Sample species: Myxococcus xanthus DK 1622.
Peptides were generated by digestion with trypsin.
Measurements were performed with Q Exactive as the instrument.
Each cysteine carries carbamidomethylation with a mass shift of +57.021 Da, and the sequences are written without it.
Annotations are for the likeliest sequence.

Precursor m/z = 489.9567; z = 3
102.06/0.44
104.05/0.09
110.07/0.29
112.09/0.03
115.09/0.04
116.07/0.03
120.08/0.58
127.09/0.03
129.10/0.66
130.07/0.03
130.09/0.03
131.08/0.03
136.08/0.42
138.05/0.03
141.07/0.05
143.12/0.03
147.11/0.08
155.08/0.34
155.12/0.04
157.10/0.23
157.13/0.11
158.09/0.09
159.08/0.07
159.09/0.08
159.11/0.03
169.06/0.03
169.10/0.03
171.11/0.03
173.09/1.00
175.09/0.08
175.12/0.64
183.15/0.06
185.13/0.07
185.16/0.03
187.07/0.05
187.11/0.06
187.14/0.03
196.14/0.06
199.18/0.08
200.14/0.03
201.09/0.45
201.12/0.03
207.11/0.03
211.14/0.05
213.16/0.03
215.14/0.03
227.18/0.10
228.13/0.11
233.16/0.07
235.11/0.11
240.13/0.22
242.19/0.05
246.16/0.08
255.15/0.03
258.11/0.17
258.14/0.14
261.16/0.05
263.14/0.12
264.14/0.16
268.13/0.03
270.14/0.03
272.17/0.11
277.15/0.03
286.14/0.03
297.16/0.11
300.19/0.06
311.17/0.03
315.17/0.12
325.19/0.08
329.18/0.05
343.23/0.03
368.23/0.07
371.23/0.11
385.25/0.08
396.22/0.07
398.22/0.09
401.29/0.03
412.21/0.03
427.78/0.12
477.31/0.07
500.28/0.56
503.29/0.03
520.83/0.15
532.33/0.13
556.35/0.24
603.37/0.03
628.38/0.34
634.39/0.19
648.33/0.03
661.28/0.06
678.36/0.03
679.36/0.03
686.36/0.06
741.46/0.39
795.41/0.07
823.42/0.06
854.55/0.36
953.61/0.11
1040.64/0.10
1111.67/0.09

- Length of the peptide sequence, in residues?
  14 residues long.

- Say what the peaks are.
  102.06  imm(E)
112.09  imm(R-NH3)
129.10  int. GV-CO
131.08  int. AS-CO
141.07  int. AS-H2O
143.12  int. VA-CO
157.10  int. GV
158.09  y1-NH3
159.08  int. AS
159.11  int. SV-CO
169.06  int. EG-H2O
169.10  int. SV-H2O
171.11  int. VA
173.09  a2
175.12  y1
183.15  int. PL-CO
185.16  int. VL-CO
187.07  int. EG
187.11  int. SV
199.18  int. LL-CO
201.09  b2
211.14  int. PL
213.16  int. VL
227.18  int. LL
228.13  int. GVA
240.13  int. VAS-H2O
242.19  int. LK
258.11  b3
258.14  int. VAS
268.13  int. EGV-H2O
286.14  int. EGV
300.19  int. SVL
315.17  int. GVAS
371.23  y6 2+
427.78  y7 2+
477.31  y8 2+
500.28  y4
520.83  y9 2+
556.35  y10 2+
628.38  y5
634.39  y12 2+
741.46  y6
854.55  y7
953.61  y8
1040.64  y9

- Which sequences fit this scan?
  {"AEGVASVLLKPLDR": "almost certain, 99%"}

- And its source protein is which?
  Polyketide synthase (MXAN_3936, Q1D5F7), residues 264 to 277.

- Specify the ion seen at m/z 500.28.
  The identity of the m/z 500.28 peak is y4: the last 4 residues (PLDR), charge 1+.